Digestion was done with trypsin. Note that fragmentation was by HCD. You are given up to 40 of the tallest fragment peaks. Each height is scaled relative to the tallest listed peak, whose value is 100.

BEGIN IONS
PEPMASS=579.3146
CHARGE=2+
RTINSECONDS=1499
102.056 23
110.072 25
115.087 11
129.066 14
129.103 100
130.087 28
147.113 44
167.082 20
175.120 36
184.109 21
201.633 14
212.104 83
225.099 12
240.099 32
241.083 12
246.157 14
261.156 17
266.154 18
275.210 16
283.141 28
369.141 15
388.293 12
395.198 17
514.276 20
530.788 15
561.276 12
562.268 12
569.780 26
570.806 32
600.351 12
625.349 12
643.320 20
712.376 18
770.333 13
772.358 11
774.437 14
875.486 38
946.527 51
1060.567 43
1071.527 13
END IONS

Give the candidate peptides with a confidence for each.
PNATQEELKK
Certainty: secure, 99%

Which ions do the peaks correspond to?
102.056 (Imm-E), 129.103 (y1-H2O), 130.087 (y1-NH3), 147.113 (y1), 184.109 (a2), 212.104 (b2), 275.210 (y2), 283.141 (b3), 388.293 (y3), 530.788 (y9^2+), 570.806 (precursor-NH3^2+), 770.333 (b7), 774.437 (y6), 875.486 (y7), 946.527 (y8), 1060.567 (y9)

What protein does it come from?
DnaJ homolog subfamily A member 1 (DNAJA1, P31689), residues 15 to 24.

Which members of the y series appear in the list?
y1, y2, y3, y6, y7, y8 and y9.